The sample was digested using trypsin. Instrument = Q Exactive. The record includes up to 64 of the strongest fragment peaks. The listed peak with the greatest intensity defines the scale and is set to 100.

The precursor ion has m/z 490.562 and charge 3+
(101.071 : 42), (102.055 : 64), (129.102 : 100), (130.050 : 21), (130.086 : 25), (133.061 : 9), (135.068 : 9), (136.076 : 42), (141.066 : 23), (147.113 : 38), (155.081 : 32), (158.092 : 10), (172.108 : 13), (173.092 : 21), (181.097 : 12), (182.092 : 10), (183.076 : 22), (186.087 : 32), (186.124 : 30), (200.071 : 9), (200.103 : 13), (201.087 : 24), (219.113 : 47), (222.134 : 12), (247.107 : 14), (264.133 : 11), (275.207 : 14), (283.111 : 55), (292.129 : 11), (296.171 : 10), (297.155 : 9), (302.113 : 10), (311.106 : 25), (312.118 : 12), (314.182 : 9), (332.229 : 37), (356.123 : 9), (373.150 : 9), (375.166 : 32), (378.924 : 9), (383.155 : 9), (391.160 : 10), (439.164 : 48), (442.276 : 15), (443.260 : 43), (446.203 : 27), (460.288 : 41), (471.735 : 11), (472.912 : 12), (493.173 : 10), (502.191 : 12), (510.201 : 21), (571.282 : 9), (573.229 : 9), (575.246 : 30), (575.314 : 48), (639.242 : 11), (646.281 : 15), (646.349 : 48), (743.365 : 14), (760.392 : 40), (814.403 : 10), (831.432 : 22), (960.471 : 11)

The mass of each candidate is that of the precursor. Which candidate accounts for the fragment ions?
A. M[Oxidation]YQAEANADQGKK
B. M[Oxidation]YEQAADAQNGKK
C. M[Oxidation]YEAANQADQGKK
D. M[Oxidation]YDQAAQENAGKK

Choice A, M[Oxidation]YQAEANADQGKK.

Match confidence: 0.99
Fragment annotation: 101.071 -> immonium Q | 102.055 -> immonium E | 129.102 -> y1-H2O | 130.086 -> y1-NH3 | 136.076 -> immonium Y | 147.113 -> y1 | 158.092 -> int(AN-CO) | 172.108 -> int(QA-CO) | 173.092 -> int(AE-CO) | 183.076 -> int(AE-H2O) | 186.087 -> int(AN) | 186.124 -> int(GK) | 200.103 -> int(QA) | 201.087 -> int(AE) | 222.134 -> y4-NH3++ | 247.107 -> b2-CH4SO | 264.133 -> int(YQ-CO) | 275.207 -> y2 | 283.111 -> a2 | 292.129 -> int(YQ) | 311.106 -> b2 | 314.182 -> int(QGK) | 332.229 -> y3 | 375.166 -> b3-CH4SO | 439.164 -> b3 | 442.276 -> y4-H2O | 443.260 -> y4-NH3 | 446.203 -> b4-CH4SO | 460.288 -> y4 | 471.735 -> y9-H2O++ | 493.173 -> b4-NH3 | 510.201 -> b4 | 571.282 -> y11-H2O++ | 575.246 -> b5-CH4SO | 575.314 -> y5 | 639.242 -> b5 | 646.281 -> b6-CH4SO | 646.349 -> y6 | 743.365 -> y7-NH3 | 760.392 -> y7 | 814.403 -> y8-NH3 | 831.432 -> y8 | 960.471 -> y9